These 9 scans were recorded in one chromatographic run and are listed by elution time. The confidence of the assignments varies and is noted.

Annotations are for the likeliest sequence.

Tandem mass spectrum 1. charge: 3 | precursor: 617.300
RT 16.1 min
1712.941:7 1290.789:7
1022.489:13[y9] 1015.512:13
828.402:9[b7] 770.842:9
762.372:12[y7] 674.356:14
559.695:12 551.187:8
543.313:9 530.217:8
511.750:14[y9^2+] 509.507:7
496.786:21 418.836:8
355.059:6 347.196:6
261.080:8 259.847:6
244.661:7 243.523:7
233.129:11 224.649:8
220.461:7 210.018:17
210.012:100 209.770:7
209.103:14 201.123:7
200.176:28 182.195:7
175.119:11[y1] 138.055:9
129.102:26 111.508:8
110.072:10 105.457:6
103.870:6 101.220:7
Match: KPNSC[+71.0371]VQPYGEDASKR, probability 0.60
Measured neutral mass: 1848.878 Da

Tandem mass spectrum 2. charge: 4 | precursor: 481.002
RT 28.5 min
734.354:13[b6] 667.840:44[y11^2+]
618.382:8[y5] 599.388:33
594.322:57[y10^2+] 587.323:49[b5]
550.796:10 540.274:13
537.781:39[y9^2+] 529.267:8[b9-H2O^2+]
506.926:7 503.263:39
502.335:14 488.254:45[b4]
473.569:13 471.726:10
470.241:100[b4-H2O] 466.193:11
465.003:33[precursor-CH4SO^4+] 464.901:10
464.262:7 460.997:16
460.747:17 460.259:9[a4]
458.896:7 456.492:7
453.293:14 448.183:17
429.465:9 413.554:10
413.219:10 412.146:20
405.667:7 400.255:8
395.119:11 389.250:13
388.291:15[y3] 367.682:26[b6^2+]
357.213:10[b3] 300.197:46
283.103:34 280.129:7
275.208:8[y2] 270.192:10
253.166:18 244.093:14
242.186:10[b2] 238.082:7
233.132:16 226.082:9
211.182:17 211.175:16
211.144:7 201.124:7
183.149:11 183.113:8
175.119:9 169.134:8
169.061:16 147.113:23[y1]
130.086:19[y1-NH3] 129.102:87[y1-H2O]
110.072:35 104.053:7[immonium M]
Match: KIDMVM(ox)INNNNTELKK, probability 0.99
Measured neutral mass: 1919.979 Da
Residues the ladder does not order: K1-I2, T12-E13

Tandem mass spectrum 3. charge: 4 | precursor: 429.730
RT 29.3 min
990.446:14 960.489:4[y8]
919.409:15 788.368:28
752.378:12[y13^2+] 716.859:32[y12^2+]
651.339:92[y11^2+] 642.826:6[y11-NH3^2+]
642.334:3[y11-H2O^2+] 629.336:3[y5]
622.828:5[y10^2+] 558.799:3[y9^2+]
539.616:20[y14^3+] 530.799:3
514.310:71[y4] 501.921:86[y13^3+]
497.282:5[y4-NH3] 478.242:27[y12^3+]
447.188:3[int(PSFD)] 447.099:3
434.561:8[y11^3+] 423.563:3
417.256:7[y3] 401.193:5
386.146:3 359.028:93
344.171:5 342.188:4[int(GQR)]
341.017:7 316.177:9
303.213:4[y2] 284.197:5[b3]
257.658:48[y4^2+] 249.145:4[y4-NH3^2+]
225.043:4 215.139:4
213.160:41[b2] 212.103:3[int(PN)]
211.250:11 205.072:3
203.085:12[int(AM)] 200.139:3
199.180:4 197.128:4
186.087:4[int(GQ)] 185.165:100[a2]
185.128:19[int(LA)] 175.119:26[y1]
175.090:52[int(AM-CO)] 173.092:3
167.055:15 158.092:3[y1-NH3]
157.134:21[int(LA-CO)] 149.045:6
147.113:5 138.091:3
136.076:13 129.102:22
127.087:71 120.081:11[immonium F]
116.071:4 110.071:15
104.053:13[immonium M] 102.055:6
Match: VLAMGQRPSFDPNKR, probability 0.99
Measured neutral mass: 1714.891 Da
Residues the ladder does not order: P8-F10

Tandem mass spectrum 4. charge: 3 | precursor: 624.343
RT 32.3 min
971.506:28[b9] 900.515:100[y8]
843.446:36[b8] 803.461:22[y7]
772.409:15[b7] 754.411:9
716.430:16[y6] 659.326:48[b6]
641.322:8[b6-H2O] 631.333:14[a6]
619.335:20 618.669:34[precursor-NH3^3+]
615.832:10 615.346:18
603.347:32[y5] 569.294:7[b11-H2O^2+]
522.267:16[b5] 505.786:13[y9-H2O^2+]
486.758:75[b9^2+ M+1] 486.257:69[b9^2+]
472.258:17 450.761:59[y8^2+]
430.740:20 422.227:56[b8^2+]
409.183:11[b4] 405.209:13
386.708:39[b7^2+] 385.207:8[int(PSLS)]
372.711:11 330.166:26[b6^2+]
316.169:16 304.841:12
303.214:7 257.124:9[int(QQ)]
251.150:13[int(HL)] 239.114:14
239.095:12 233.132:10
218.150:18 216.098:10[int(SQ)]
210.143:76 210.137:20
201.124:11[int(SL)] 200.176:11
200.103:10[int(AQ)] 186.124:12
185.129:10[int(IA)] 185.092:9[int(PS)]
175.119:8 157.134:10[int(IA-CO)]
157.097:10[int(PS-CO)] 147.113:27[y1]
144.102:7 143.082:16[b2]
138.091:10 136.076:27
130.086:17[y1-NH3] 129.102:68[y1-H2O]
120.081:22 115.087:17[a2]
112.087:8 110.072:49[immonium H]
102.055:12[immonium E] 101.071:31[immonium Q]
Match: AAEHLHIAQPSLSQQIK, probability 0.99
Measured neutral mass: 1870.007 Da
Residues the ladder does not order: E3-H4, S13-I16

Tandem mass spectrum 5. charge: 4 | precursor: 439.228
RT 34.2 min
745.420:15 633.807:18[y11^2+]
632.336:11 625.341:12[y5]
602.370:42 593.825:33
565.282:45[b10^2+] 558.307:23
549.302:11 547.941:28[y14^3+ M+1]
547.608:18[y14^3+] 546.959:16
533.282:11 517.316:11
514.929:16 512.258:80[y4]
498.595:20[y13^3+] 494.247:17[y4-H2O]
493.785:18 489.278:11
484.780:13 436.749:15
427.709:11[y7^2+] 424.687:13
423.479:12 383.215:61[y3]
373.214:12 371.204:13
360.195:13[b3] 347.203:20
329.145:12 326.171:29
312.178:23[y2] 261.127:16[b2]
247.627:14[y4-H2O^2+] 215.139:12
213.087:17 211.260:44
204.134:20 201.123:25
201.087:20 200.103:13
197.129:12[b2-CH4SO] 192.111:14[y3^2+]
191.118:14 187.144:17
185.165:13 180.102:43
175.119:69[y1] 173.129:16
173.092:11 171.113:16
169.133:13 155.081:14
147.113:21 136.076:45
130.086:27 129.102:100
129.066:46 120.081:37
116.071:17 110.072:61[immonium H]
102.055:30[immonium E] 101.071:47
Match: IM(ox)VKPDSINDLEAHR, probability 0.99
Measured neutral mass: 1752.883 Da
Residues the ladder does not order: P5-I8, N9-D10

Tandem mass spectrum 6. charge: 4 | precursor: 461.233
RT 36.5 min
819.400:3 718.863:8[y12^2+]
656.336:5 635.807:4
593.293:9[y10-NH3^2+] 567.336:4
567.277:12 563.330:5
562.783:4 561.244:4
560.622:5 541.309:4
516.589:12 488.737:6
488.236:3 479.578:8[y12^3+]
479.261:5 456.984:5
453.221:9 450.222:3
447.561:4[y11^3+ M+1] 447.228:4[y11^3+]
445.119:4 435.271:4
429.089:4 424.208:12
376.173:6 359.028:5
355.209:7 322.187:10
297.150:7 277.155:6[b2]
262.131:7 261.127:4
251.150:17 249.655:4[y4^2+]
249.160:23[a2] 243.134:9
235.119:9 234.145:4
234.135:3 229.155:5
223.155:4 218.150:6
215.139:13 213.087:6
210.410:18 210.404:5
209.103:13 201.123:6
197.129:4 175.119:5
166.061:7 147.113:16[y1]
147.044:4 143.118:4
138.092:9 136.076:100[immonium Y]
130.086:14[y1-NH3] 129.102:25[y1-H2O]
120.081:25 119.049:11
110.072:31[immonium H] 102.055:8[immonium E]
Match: YLEPHMIETTEHTIK, probability 0.90
Measured neutral mass: 1840.903 Da
Residues the ladder does not order: Y1-L2, H5-E11, H12-I14

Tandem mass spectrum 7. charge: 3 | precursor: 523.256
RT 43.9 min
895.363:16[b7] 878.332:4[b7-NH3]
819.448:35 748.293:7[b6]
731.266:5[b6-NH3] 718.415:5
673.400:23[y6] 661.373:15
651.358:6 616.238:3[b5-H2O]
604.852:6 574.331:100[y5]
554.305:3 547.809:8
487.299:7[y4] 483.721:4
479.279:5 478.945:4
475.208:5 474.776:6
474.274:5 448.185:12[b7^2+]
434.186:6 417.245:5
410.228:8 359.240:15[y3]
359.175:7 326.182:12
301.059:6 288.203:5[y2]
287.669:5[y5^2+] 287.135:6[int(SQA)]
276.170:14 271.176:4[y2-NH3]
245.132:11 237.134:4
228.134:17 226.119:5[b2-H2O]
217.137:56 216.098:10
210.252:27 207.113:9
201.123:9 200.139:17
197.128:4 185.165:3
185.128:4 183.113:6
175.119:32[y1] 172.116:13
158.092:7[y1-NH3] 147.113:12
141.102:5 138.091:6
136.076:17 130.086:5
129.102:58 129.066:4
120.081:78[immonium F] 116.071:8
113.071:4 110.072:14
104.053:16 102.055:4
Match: DKDC[+71.0371]TNFVSQALR, probability 0.90
Measured neutral mass: 1566.746 Da

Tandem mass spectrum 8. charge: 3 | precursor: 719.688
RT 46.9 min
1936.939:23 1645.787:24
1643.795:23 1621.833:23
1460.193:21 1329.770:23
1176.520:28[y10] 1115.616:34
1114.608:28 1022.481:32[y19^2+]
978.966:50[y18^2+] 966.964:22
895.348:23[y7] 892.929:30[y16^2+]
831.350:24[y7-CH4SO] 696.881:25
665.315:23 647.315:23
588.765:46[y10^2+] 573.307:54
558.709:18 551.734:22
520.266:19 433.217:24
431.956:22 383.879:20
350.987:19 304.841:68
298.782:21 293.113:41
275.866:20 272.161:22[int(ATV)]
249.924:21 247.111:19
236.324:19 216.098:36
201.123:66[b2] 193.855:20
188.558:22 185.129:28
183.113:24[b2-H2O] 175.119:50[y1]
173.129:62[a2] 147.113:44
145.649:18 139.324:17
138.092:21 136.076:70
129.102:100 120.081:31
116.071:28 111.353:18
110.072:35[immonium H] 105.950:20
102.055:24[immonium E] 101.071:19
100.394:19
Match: ISTAATVHSIPALEM(ox)EEADR, probability 0.90
Measured neutral mass: 2156.042 Da
Residues the ladder does not order: T3-A4, A5-I10, P11-L13, E14-D19

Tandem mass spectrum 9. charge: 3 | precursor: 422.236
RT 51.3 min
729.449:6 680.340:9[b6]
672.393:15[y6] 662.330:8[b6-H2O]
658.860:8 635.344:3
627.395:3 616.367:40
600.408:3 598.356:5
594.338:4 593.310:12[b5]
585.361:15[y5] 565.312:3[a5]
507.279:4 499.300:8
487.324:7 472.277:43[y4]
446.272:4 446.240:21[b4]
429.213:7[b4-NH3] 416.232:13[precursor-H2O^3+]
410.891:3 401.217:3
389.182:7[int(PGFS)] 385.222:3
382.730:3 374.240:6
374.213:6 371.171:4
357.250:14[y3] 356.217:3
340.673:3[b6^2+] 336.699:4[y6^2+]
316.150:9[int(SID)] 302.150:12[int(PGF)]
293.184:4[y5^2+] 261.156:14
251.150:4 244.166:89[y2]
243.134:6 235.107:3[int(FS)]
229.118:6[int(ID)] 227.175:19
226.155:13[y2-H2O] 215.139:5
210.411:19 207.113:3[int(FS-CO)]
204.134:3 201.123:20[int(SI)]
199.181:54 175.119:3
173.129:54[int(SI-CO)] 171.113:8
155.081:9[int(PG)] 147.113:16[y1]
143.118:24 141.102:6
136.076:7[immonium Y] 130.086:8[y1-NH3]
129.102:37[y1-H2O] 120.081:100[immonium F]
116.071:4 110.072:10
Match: KYPGFSIDIPK, probability 0.99
Measured neutral mass: 1263.686 Da
Residues the ladder does not order: K1-G4

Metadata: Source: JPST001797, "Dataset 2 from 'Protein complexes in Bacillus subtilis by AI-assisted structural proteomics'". The sample was obtained from Bacillus subtilis subsp. subtilis str. 168. Sample details: strain: 168; material: cell debris (insoluble fraction); treatment: in-cell crosslinking with DSSO; fraction: SCX 14. Protein digestion was performed with trypsin. Source instrument: Q Exactive HF.